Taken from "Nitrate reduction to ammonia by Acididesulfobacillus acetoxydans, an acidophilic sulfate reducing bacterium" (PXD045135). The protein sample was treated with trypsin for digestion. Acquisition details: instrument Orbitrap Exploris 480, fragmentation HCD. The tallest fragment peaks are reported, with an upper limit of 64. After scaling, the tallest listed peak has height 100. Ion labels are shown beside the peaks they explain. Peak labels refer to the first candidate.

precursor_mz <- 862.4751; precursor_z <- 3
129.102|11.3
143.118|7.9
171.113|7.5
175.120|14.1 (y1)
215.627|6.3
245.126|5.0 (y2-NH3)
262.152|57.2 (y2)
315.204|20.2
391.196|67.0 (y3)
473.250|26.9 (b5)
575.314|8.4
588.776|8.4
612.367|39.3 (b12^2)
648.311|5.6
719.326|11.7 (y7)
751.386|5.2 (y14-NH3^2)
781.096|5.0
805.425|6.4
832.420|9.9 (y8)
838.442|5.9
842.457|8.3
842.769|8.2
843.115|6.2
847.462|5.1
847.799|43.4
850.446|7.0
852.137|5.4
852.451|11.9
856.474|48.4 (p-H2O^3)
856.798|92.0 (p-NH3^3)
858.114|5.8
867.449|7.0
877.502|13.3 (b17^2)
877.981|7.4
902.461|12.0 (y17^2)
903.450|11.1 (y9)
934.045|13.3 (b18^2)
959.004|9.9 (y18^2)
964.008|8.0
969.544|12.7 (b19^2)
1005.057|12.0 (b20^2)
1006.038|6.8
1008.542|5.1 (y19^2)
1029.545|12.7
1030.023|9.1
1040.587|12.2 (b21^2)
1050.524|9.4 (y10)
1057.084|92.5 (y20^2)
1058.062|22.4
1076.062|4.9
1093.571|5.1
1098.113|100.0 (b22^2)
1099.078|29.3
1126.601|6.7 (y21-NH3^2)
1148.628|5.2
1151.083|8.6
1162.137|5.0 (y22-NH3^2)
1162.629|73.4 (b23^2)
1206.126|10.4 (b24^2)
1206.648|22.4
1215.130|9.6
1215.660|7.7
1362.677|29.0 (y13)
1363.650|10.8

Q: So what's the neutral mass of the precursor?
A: Applying (m/z − 1.00728) × 3 yields 2584.403 Da.

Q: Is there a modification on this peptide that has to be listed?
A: No, none.

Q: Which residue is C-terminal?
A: The residue is arginine (R).

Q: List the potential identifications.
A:
#1 GSTARPVLATIRPNTFAIAAADESR | secure

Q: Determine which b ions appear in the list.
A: b5, b12, b17, b18, b19, b20, b21, b22, b23 and b24.

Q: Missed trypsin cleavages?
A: Missed cleavages: none.

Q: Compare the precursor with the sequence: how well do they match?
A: With a calculated m/z of 862.4647, the error comes to +12.1 ppm.

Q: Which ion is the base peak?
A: The ion b22^2 gives the peak at m/z 1098.113; it corresponds to the first 22 residues (GSTARPVLATIRPNTFAIAAAD), charge 2+.